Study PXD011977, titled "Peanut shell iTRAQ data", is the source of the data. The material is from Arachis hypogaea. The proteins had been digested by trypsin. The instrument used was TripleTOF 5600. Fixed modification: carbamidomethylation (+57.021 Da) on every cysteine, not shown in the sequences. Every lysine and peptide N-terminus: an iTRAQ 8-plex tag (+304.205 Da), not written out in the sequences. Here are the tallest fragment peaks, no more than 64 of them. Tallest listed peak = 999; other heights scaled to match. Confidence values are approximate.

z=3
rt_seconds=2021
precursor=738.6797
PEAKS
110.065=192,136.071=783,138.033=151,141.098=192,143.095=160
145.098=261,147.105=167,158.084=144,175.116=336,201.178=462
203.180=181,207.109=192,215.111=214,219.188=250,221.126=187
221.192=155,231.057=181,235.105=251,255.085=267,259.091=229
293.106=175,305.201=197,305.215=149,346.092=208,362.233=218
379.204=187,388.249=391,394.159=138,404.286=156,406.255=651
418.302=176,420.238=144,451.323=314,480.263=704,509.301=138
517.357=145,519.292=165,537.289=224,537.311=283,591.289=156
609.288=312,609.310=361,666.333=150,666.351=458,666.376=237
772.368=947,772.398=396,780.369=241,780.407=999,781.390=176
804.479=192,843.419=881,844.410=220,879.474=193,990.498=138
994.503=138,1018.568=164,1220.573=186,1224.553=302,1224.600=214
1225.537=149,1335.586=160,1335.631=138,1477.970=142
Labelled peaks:
| m/z | ion |
|---|---|
| 175.12 | y1+ |
| 379.20 | y3+ |
| 480.26 | y4+ |
| 609.29 | y5+ |
| 772.37 | y6+ |
| 843.42 | y7+ |
| 406.26 | b1+ |
| 537.31 | b2+ |
| 666.35 | b3+ |
| 780.41 | b4+ |
| 879.47 | b5+ |
| 994.50 | b6+ |
| 1224.55 | b8+ |
| 215.11 | y2-NH3+ |
| 591.29 | y5-H2O+ |
| 519.29 | b2-H2O+ |
| 509.30 | a2+ |
| 346.09 | int. DDD |
| 305.22 | cleaved tag |
Call: TMENVDDDFAYETFGR, very strong, 99%
PTMs: only the fixed ones
Precursor mass error: +12.8 ppm
Measured neutral mass: 2213.017 Da
Residues whose order the peaks leave open: F14-G15